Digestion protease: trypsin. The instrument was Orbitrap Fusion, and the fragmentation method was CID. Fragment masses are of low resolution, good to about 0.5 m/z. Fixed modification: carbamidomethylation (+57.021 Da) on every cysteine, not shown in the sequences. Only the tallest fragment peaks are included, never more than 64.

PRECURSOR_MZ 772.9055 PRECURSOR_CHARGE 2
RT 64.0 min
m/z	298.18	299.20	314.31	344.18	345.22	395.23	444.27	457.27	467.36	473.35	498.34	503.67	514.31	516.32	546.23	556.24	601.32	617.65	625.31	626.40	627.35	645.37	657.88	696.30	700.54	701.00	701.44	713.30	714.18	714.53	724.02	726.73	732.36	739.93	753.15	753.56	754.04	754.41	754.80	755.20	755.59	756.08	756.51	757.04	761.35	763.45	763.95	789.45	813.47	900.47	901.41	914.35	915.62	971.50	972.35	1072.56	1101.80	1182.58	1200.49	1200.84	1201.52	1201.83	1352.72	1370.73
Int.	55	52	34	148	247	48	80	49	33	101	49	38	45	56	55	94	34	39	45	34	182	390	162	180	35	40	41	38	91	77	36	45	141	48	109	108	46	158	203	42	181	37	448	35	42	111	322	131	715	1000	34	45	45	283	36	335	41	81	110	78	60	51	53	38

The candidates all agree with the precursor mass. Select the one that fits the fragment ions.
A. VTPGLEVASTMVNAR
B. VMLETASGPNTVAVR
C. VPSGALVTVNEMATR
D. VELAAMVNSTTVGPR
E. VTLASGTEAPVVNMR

Option B.

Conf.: very high
Marked peaks:
y9 900.47
y8 813.47
y7 756.51
b6 645.37
y11 1072.56
parent-H2O++ 763.95
y10 971.50
y3 345.22
b6-H2O 627.35
y13++ 657.88
b3 344.18
b7 732.36
b8 789.45
b12 1200.49
b4 473.35
b5-H2O 556.24
b12-H2O 1182.58
y4 444.27
a5 546.23
b14-H2O 1352.72
a8 761.35
b14 1370.73
y10 isotope 972.35
y9 isotope 901.41
y12++ 601.32